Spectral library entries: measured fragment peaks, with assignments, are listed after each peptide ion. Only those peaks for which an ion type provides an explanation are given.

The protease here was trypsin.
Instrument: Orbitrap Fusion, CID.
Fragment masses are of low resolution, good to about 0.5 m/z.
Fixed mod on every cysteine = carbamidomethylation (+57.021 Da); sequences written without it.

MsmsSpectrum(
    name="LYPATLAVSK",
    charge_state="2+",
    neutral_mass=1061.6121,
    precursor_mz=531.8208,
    ms2=[(249.21, 24, "a2"), (277.13, 27, "b2"), (393.82, 100, "y8++"), (522.70, 8, "prec-H2O++"), (618.26, 2, "y6"), (689.41, 3, "y7"), (786.57, 76, "y8"), (787.58, 28, "y8 13C")]
)
Assignment confidence: secure

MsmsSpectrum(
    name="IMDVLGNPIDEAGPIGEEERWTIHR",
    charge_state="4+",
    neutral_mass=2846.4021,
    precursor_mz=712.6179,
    ms2=[(245.11, 5, "b2"), (360.05, 7, "b3"), (459.27, 16, "b4"), (508.47, 16, "y12+++ or y4-H2O"), (572.30, 26, "b5"), (573.28, 7, "b5 13C"), (702.57, 42, "y18+++"), (726.38, 16, "b7-NH3"), (743.45, 24, "b7"), (744.42, 9, "b7 13C"), (759.63, 30, "y20+++ or b15-H2O++"), (762.11, 51, "y12++"), (790.62, 95, "y13++"), (797.35, 39, "b16++ or y21+++"), (825.92, 18, "y14++"), (840.39, 7, "b8"), (868.64, 41, "y6"), (890.51, 6, "y15++"), (936.51, 6, "b9-NH3"), (948.22, 100, "y16++"), (953.46, 7, "b9")]
)
Assignment confidence: secure